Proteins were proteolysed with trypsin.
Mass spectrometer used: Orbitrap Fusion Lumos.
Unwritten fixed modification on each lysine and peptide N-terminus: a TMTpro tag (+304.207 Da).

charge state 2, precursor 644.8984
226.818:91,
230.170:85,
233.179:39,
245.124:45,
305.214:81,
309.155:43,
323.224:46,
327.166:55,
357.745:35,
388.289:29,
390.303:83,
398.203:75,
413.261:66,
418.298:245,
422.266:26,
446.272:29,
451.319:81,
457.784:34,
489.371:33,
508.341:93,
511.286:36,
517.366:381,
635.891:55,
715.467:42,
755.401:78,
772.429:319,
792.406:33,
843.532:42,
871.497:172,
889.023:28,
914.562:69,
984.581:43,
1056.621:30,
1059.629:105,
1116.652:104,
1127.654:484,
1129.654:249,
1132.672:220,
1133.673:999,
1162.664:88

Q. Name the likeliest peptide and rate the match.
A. LVPTQALSR, high, 99%

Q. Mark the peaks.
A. 517.366 -> b_2, 772.429 -> y_7, 418.298 -> b_1, 871.497 -> y_8, 390.303 -> a_1, 305.214 -> tag ion, 755.401 -> y_7-NH3, 398.203 -> PTQA internal, 914.562 -> b_6, 327.166 -> PTQ internal, 635.891 -> p-H2O++, 245.124 -> y_2-NH3, 309.155 -> PTQ-H2O internal, 715.467 -> b_4, 843.532 -> b_5, 511.286 -> PTQAL internal, 489.371 -> a_2, 446.272 -> y_4

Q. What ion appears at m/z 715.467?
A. The peak at m/z 715.467 is the ion b_4, which here means the first 4 residues (LVPT), charge 1+.

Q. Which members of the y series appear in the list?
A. y4, y7 and y8.

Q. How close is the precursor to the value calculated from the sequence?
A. From the calculated m/z, 644.8990, an error of -1.0 ppm follows.